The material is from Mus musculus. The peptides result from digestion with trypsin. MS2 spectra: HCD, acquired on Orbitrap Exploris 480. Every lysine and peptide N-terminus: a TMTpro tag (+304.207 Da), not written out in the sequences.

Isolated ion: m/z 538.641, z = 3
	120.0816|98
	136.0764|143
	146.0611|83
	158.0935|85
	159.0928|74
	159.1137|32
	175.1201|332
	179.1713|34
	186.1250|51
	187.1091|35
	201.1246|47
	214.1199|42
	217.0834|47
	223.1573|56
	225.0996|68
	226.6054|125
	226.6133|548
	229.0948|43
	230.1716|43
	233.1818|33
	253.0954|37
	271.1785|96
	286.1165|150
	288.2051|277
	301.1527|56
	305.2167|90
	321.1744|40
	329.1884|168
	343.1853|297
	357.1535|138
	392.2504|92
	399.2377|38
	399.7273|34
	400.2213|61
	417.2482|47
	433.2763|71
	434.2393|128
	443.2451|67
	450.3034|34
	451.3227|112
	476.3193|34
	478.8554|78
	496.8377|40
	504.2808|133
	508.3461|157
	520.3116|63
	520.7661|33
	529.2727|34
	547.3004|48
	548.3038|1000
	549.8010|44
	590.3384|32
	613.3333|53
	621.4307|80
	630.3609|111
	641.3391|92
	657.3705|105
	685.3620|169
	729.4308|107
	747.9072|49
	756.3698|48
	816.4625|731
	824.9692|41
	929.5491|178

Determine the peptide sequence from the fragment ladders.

The 3+ precursor ion, m/z 538.641, has neutral mass 1612.901 Da.

y series, read from the C-terminus, beginning at water plus a proton (19.018):
y1 175.1201: +156.1023 = R
y2 288.2051: +113.0850 = L/I
y3 417.2482: +129.0431 = E
y5 630.3609: +213.1127 = possibly G + R, or N + V (order not shown)
y6 729.4308: +99.0699 = V
y7 816.4625: +87.0317 = S
y8 929.5491: +113.0866 = L/I
From the last y ion to the intact peptide (MH+): 684.36 = an open gap

Here is the b series, read from the N-terminus and starting from a proton (1.007):
b(n) 433.2763: +432.2690 = possibly Q, or A + G, after taking off the terminal +304.21 (order not shown)
b(n) 548.3038: +115.0275 = D
b(n) 685.3620: +137.0582 = H

Reading, N- to C-terminus: <432.2690>DHLSV<213.1127>ELR (unresolved stretches are given as masses). Read L as L or I.

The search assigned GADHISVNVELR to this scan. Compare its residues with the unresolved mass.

432.2690 Da is [TMTpro]-GA, whose residues add up to 432.266.
213.1127 Da is NV, whose residues add up to 213.111.
The peptide's calculated mass is 1612.886 Da.

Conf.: very high, 99%
Marked peaks:
* 158.0935 = y1-NH3
* 159.1137 = internal SV-CO
* 175.1201 = y1
* 186.1250 = internal VN-CO
* 187.1091 = internal SV
* 201.1246 = internal IS
* 214.1199 = internal VN
* 225.0996 = internal DH-CO
* 253.0954 = internal DH
* 271.1785 = y2-NH3
* 288.2051 = y2
* 301.1527 = internal SVN
* 305.2167 = tag ion
* 343.1853 = b4++
* 399.2377 = y3-H2O
* 399.7273 = b5++
* 400.2213 = y3-NH3
* 417.2482 = y3
* 433.2763 = b2
* 434.2393 = b6-H2O++
* 443.2451 = b6++
* 520.3116 = a3
* 548.3038 = b3
* 549.8010 = b8++
* 613.3333 = y5-NH3
* 630.3609 = y5
* 657.3705 = a4
* 685.3620 = b4
* 729.4308 = y6
* 816.4625 = y7
* 929.5491 = y8